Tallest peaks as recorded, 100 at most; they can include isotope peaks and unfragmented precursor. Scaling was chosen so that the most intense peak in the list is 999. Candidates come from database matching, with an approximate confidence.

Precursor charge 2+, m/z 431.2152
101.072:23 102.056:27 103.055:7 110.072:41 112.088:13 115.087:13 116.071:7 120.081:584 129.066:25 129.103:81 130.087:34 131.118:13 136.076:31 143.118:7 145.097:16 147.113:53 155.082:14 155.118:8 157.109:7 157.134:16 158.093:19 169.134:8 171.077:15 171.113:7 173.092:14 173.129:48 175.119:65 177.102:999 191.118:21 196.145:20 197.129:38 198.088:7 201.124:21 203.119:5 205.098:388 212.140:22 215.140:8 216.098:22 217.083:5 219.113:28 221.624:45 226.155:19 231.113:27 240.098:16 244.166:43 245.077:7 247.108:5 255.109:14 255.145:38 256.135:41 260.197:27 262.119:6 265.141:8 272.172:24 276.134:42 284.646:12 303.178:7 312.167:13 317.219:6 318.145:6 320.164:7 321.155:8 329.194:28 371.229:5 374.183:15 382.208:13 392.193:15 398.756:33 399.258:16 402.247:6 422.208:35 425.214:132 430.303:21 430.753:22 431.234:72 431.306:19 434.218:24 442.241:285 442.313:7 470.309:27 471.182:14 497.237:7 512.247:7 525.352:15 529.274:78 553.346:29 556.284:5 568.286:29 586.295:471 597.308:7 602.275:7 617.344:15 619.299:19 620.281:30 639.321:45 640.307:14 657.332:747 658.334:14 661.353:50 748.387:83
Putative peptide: FGAGQPER (85%)
Mods: none; Formula: C37H56N12O12; Precursor error: +2.1 ppm; Bonds covered: 4 of 7; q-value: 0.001; Order taken from the database: F1-G2, Q5-E7
Peak annotations: imm Q at 101.072, imm E at 102.056, imm R-NH3 at 112.088, imm F at 120.081, int. GA at 129.066, y1-H2O+ at 157.109, y1-NH3+ at 158.093, y1+ at 175.119, a2+ at 177.102, b2+ at 205.098, y4-H2O++ at 256.135, y4++ at 265.141, b3+ at 276.134, y5-H2O++ at 284.646, y6-H2O++ at 320.164, prec-H2O++ at 422.208, y4-NH3+ at 512.247, y4+ at 529.274, y5-H2O+ at 568.286, y5+ at 586.295, y6-H2O+ at 639.321, y6-NH3+ at 640.307, y6+ at 657.332, y6+ 13C at 658.334

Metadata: Organism: Macrostomum lignano. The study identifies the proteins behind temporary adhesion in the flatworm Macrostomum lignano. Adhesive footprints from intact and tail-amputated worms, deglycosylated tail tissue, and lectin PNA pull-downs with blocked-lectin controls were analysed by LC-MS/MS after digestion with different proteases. Sample details: strain: DV1; material: tail tissue; extract: deglycosylated. The enzyme used for digestion was trypsin. Fragmentation by HCD; spectra measured on Q Exactive.